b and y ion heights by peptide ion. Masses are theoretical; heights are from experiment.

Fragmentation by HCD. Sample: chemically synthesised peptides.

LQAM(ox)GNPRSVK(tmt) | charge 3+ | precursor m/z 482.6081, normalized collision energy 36
242.15:394 b2 | 313.19:61 b3 | 376.28:212 y1 | 408.27:485 y5^2+ | 465.29:91 y6^2+ |
475.34:91 y2 | 493.80:697 y7^2+ | 562.38:121 y3 | 567.32:273 y8^2+ | 602.84:1000 y9^2+ |
666.87:212 y10^2+

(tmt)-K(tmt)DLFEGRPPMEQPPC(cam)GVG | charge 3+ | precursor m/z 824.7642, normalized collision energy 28
175.11:30 y2 | 232.13:20 y3 | 351.73:180 b2^2+ | 408.27:30 b3^2+ | 481.81:40 b4^2+ |
489.21:60 y5 | 546.33:50 b5^2+ | 586.27:540 y6 | 587.43:10 b1 | 652.89:150 b7^2+ |
701.42:10 b8^2+ | 702.46:30 b2 | 714.32:10 y7 | 815.46:40 b10^2+ | 879.98:250 b11^2+ |
944.01:1000 b12^2+ | 992.54:50 b13^2+ | 1091.65:10 b5 | 1121.08:80 b15^2+ | 1149.59:150 b16^2+ |
1168.51:20 y11 | 1381.64:10 y13 | 1510.68:10 y14

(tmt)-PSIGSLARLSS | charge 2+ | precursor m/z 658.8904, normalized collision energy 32
193.08:185 y2 | 414.26:385 b2 | 506.31:892 b8^2+ | 527.34:400 b3 | 562.85:261 b9^2+ |
584.36:231 b4 | 606.37:815 b10^2+ | 671.39:584 b5 | 733.42:185 y7 | 784.48:615 b6 |
790.44:1000 y8 | 855.51:492 b7 | 903.53:431 y9 | 990.56:431 y10

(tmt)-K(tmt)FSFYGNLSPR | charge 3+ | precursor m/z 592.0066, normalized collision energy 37
175.12:200 y1 | 272.17:130 y2 | 294.22:130 b1^2+ | 359.20:70 y3 | 367.75:110 b2^2+ |
411.27:290 b3^2+ | 472.29:50 y4 | 484.80:250 b4^2+ | 566.33:190 b5^2+ | 586.33:230 y5 |
587.43:50 b1 | 594.84:280 b6^2+ | 643.35:260 y6 | 651.87:1000 b7^2+ | 708.41:220 b8^2+ |
751.92:170 b9^2+ | 800.45:100 b10^2+ | 806.42:220 y7 | 821.53:30 b3 | 953.48:120 y8 |
968.60:30 b4 | 1040.52:140 y9 | 1131.66:10 b5 | 1187.58:170 y10 | 1302.72:30 b7

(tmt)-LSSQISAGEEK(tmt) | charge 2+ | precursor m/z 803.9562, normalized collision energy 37
343.25:840 b1 | 376.28:770 y1 | 430.29:500 b2 | 505.32:500 y2 | 517.32:370 b3 |
634.36:140 y3 | 645.38:1000 b4 | 691.38:490 y4 | 758.46:450 b5 | 762.42:330 y5 |
845.49:310 b6 | 849.45:720 y6 | 916.53:150 b7 | 962.54:240 y7 | 973.55:100 b8 |
1090.59:70 y8 | 1102.59:140 b9 | 1177.63:110 y9 | 1231.64:100 b10 | 1264.66:230 y10

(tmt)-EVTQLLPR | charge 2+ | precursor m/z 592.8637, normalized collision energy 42
175.12:230 y1 | 272.17:390 y2 | 359.21:400 b1 | 385.26:90 y3 | 458.28:250 b2 |
498.34:70 y4 | 559.33:320 b3 | 626.40:50 y5 | 687.39:1000 b4 | 727.45:160 y6 |
800.47:530 b5 | 826.51:260 y7 | 913.56:120 b6

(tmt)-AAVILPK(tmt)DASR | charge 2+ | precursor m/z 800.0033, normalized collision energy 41
175.12:290 y1 | 262.15:60 y2 | 301.21:550 b1 | 333.19:820 y3 | 372.24:830 b2 |
448.22:90 y4 | 471.31:1000 b3 | 584.40:810 b4 | 633.91:160 b8^2+ | 697.48:360 b5 |
902.53:580 y6 | 1015.61:290 y7 | 1128.69:320 y8 | 1227.76:260 y9 | 1266.82:70 b8 |
1298.80:310 y10

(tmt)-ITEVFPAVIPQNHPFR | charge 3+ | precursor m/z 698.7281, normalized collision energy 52
175.12:150 y1 | 322.19:20 y2 | 343.25:290 b1 | 419.24:190 y3 | 444.30:240 b2 |
556.30:50 y4 | 573.34:1000 b3 | 670.34:40 y5 | 672.41:500 b4 | 798.40:20 y6 |
819.48:200 b5 | 895.45:100 y7 | 916.53:20 b6 | 987.57:20 b7 | 1008.54:10 y8

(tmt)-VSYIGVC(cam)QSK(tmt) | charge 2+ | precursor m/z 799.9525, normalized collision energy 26
329.24:660 b1 | 376.28:230 y1 | 416.27:290 b2 | 463.31:210 y2 | 579.33:480 b3 |
591.37:160 y3 | 692.42:560 b4 | 749.44:240 b5 | 751.40:470 y4 | 848.51:290 b6 |
850.47:130 y5 | 907.49:1000 y6 | 1008.54:100 b7 | 1020.57:370 y7 | 1136.60:90 b8 |
1183.63:220 y8 | 1223.63:100 b9 | 1270.67:800 y9

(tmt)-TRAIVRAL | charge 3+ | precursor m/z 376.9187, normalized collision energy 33
132.10:290 y1 | 203.14:120 y2 | 229.66:20 y4^2+ | 244.16:420 b2^2+ | 279.68:90 b3^2+ |
331.22:140 b1 | 336.22:300 b4^2+ | 359.24:170 y3 | 385.76:320 b5^2+ | 399.77:80 y7^2+ |
458.31:1000 y4 | 463.81:30 b6^2+ | 487.32:410 b2 | 571.39:360 y5 | 642.43:350 y6 |
671.44:20 b4

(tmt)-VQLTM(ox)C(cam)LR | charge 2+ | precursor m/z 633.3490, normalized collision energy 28
175.12:530 y1 | 288.20:70 y2 | 329.24:1000 b1 | 448.23:90 y3 | 457.30:400 b2 |
570.38:250 b3 | 671.43:280 b4 | 696.32:140 y5 | 809.40:110 y6 | 818.46:120 b5 |
937.46:240 y7 | 978.49:170 b6 | 1091.58:70 b7

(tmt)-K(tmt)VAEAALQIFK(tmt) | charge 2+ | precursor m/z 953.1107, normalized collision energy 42
376.28:620 y1 | 479.31:330 b5^2+ | 514.83:450 b6^2+ | 523.34:580 y2 | 571.37:210 b7^2+ |
587.43:1000 b1 | 635.40:120 b8^2+ | 636.43:240 y3 | 686.50:340 b2 | 757.53:240 b3 |
764.49:100 y4 | 765.48:30 b10^2+ | 877.57:110 y5 | 886.58:520 b4 | 948.61:50 y6 |
957.61:470 b5 | 1019.65:80 y7 | 1028.65:470 b6 | 1141.73:280 b7 | 1148.69:40 y8 |
1219.72:50 y9 | 1269.79:270 b8 | 1318.79:30 y10 | 1382.88:60 b9

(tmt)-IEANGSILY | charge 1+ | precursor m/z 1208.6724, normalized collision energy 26
343.25:100 b1 | 472.30:110 b2 | 543.33:110 b3 | 657.38:150 b4 | 714.40:90 b5 |
801.43:390 b6 | 914.51:780 b7 | 1027.60:1000 b8

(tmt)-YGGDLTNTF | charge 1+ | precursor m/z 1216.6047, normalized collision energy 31
393.23:200 b1 | 450.26:80 b2 | 507.28:50 b3 | 622.30:1000 b4 | 735.39:300 b5 |
836.44:260 b6 | 950.48:390 b7 | 1051.53:160 b8